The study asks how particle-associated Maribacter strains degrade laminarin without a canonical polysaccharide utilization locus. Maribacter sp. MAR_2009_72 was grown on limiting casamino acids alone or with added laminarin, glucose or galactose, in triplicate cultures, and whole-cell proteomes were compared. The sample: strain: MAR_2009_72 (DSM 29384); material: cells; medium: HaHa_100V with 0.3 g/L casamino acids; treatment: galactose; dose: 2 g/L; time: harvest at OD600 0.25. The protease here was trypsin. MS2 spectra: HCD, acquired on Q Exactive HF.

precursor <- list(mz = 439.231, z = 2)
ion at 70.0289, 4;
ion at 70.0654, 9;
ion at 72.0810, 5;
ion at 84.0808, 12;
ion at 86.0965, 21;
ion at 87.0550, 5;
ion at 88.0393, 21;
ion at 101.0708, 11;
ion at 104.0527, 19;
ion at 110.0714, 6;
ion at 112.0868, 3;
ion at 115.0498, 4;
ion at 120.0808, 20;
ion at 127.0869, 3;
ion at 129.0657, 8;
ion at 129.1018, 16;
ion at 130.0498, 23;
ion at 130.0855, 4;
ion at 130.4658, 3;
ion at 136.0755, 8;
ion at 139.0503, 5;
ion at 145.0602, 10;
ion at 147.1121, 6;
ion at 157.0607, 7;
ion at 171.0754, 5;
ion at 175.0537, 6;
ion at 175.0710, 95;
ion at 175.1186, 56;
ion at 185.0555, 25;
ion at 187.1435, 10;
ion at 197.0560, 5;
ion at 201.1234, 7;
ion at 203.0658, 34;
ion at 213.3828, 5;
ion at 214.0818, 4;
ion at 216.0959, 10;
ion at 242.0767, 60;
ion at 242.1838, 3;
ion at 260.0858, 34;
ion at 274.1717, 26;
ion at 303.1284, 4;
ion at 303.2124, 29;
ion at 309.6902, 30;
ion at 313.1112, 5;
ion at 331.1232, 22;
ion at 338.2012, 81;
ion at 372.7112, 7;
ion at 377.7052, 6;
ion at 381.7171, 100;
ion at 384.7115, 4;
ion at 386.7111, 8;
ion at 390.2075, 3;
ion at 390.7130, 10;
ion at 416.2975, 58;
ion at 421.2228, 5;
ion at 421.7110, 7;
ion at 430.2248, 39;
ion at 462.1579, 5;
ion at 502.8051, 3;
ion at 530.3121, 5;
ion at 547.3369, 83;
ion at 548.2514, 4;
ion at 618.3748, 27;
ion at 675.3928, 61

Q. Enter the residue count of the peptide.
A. Number of residues: 8.

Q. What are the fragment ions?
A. 175.1186 is y1 +R; 303.2124 is y2 +K; 416.2975 is y3 +L; 547.3369 is y4 +M; 274.1717 is y4^2; 618.3748 is y5 +A; 309.6902 is y5^2; 675.3928 is y6 +G; 338.2012 is y6^2; 381.7171 is y7^2 +S; 203.0658 is b2 +DS; 260.0858 is b3 +G; 331.1232 is b4 +A; 530.3121 is y4-NH3; 372.7112 is y7-H2O^2; 185.0555 is b2-H2O; 242.0767 is b3-H2O; 313.1112 is b4-H2O; 88.0393 is a1; 175.0710 is a2; 303.1284 is a4; 430.2248 is precursor-H2O^2; 101.0708 is int. GA-CO; 129.0657 is int. GA; 145.0602 is int. SG; 216.0959 is int. SGA; 242.1838 is int. LK; 84.0808 is Imm-K-NH3; 86.0965 is Imm-L/I; 104.0527 is Imm-M; 112.0868 is Imm-R-NH3

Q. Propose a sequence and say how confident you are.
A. DSGAMLKR
Conf.: 0.99

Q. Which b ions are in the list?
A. b2, b3 and b4.